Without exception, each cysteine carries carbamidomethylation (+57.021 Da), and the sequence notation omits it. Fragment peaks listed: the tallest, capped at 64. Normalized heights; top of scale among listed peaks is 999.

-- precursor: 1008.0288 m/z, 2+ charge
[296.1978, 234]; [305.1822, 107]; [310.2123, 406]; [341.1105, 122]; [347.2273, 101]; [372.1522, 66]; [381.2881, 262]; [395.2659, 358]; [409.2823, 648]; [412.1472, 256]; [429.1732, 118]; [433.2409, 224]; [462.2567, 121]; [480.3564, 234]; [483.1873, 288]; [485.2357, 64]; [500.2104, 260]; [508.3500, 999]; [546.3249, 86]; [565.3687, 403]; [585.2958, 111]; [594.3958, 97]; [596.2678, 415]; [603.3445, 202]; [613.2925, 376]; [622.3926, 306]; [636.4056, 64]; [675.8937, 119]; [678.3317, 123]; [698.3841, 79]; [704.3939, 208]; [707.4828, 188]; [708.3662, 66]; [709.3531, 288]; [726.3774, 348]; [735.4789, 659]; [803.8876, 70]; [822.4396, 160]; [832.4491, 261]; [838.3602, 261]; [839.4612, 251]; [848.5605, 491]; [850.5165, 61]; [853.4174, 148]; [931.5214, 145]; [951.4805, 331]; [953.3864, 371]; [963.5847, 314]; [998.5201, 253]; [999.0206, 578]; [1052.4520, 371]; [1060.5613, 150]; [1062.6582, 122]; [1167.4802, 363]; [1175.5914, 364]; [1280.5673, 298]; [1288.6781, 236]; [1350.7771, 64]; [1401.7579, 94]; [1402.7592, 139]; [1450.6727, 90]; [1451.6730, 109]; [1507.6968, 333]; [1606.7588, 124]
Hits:
* LPVVVGGLLDVDCSEDSIK (0.99)
Error: +6.8 ppm
Share of listed intensity explained: 61%
Backbone bonds with an ion: 14 of 18
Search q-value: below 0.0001
Measured neutral mass: 2014.043 Da
Order not shown by the fragments: P2-V3, S14-E15, S17-K19
Peaks accounted for: {"int. PVV": 296.1978, "b3": 310.2123, "y3": 347.2273, "a4": 381.2881, "int. PVVV": 395.2659, "b4": 409.2823, "y4": 462.2567, "a5": 480.3564, "b5": 508.3500, "b6": 565.3687, "a7": 594.3958, "b7": 622.3926, "y6": 678.3317, "a8": 707.4828, "b8": 735.4789, "y15^2": 803.8876, "y7": 838.3602, "b9": 848.5605, "y16^2": 853.4174, "y18^2": 951.4805, "y8": 953.3864, "b10": 963.5847, "prec-H2O^2": 999.0206, "y9": 1052.4520, "b11": 1062.6582, "y10": 1167.4802, "y11": 1280.5673, "y13": 1450.6727, "y13 isotope": 1451.6730, "y14": 1507.6968, "y15": 1606.7588}
Probably mixed in: QNDAALLIDEVQTGLGATGK, charge 2, m/z 1007.53; its peaks: y3 305.1822, b4 429.1732, y5 433.2409, b5 500.2104, y6 546.3249, y7 603.3445, b6 613.2925, y8 704.3939, b7 726.3774, y9 832.4491, b8 839.4612, y10 931.5214, y11 1060.5613, y12 1175.5914, y13 1288.6781, y14 1401.7579

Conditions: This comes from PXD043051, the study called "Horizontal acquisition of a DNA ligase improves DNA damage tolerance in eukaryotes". This sample is of Adineta vaga origin. Recorded for this sample: material: whole animal soluble protein extract. Digestion enzyme: trypsin. Mass spectrometer: timsTOF Pro.